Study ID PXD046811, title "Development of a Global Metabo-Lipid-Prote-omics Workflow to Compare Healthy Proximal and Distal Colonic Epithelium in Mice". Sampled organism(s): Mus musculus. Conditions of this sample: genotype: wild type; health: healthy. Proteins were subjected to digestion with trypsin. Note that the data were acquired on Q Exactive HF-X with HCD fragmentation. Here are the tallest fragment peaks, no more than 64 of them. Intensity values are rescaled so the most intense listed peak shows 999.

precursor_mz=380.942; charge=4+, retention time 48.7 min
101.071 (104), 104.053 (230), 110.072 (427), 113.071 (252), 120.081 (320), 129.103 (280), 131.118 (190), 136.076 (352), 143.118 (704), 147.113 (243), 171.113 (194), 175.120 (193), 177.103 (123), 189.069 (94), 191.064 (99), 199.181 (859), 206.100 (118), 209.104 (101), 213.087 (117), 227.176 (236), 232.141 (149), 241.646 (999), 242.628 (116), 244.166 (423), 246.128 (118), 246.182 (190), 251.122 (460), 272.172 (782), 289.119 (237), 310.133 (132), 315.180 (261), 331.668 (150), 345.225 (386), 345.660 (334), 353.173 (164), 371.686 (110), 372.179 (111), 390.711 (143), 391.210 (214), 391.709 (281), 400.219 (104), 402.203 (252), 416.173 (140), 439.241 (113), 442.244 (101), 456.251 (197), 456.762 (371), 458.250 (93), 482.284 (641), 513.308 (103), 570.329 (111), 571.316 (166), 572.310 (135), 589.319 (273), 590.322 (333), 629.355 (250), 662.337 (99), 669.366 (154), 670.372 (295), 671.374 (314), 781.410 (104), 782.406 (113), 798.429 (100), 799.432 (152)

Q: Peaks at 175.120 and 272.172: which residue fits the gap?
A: Peak-to-peak difference 97.052; matches proline (P), residue mass 97.053.

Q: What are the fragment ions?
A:
- 175.120: y1
- 272.172: y2
- 242.628: y4++
- 209.104: b2
- 289.119: b5++
- 345.660: b6++
- 402.203: b7++
- 110.072: H immonium
- 136.076: Y immonium

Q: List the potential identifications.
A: {"HAC(cam)HALLYAPDPR": 0.99}

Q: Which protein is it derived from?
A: U8 snoRNA-decapping enzyme (Nudt16, Q6P3D0), residues 21 to 33.